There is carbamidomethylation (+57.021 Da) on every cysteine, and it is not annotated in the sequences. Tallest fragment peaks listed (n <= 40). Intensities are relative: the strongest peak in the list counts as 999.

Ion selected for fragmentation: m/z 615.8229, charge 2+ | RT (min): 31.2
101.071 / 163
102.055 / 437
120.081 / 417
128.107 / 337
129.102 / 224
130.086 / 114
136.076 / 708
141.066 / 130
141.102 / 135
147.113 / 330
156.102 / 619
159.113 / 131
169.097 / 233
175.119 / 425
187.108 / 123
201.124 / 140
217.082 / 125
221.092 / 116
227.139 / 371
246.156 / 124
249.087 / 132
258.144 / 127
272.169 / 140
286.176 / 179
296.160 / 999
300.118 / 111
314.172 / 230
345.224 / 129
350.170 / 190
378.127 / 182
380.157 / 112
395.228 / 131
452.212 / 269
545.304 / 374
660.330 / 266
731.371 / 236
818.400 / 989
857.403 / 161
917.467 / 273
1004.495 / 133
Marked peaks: 175.119 is y1 +R; 246.156 is y2 +A; 345.224 is y3 +V; 545.304 is y5 +AE; 660.330 is y6 +D; 731.371 is y7 +A; 818.400 is y8 +S; 917.467 is y9 +V; 1004.495 is y10 +S; 156.102 is b1 +(ac)-L; 227.139 is b2 +A; 314.172 is b3 +S; 296.160 is b3-H2O; 395.228 is b4-H2O; 128.107 is a1; 286.176 is a3; 159.113 is int. SV-CO; 169.097 is int. SV-H2O; 187.108 is int. SV; 258.144 is int. ASV; 102.055 is immonium E
Sequences that fit:
#1 (ac)-LASVSADAEVAR (prob. 90%)
Mods: acetylation on the N-terminus
Molecular formula: C51H87N15O20
Intensity explained: 64%
From protein: Microtubule-associated protein 2 (MAP2, P11137)
Residues: 819-830
Taxon: Homo sapiens
Neutral mass: 1229.631 Da

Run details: The sample is from Homo sapiens. The sample: run type: fraction series; material: post-mortem brain tissue; clinical group: dementia; fraction: ERLIC fraction 11. Proteins were subjected to digestion with trypsin. Spectra were acquired by HCD fragmentation.